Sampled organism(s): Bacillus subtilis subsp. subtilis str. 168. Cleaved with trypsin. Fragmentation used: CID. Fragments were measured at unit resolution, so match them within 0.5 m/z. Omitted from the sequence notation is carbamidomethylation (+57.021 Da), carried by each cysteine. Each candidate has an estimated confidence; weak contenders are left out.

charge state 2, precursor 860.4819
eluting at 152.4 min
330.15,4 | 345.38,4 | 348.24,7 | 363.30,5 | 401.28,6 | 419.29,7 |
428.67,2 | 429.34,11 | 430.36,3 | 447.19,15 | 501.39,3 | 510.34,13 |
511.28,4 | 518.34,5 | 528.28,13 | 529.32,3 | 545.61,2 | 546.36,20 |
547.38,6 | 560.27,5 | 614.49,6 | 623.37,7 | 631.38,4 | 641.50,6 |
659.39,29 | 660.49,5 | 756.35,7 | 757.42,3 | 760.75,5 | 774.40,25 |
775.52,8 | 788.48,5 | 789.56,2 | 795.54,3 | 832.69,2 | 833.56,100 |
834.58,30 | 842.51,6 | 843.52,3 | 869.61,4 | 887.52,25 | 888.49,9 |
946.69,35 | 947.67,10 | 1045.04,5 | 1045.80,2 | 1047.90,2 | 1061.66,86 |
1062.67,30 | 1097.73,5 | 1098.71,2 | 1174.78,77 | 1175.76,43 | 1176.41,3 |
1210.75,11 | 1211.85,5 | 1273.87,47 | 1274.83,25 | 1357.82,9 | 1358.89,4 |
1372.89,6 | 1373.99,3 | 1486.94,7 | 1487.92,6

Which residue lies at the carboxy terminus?
K (lysine).

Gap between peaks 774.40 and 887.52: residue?
The residue matching the gap of 113.12 is leucine or isoleucine (L/I), residue mass 113.08.

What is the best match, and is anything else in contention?
EAFVVLDIPLLFESK
Confidence: firm, 99%

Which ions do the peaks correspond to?
330.15 [b3-H2O], 348.24 [b3], 363.30 [y3], 419.29 [a4], 429.34 [b4-H2O], 430.36 [b4-H2O+i], 447.19 [b4], 510.34 [y4], 511.28 [y4+i], 518.34 [a5], 528.28 [b5-H2O], 546.36 [b5], 547.38 [b5+i], 623.37 [y5], 631.38 [a6], 641.50 [b6-H2O], 659.39 [b6], 660.49 [b6+i], 774.40 [b7], 775.52 [b7+i], 833.56 [y7], 834.58 [y7+i], 869.61 [b8-H2O], 887.52 [b8], 888.49 [b8+i], 946.69 [y8], 947.67 [y8+i], 1061.66 [y9], 1062.67 [y9+i], 1097.73 [b10], 1098.71 [b10+i], 1174.78 [y10], 1175.76 [y10+i], 1210.75 [b11], 1211.85 [b11+i], 1273.87 [y11], 1274.83 [y11+i], 1357.82 [b12], 1358.89 [b12+i], 1372.89 [y12], 1373.99 [y12+i], 1486.94 [b13], 1487.92 [b13+i]

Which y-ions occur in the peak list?
y3, y4, y5, y7, y8, y9, y10, y11 and y12.

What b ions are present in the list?
b3, b4, b5, b6, b7, b8, b10, b11, b12 and b13.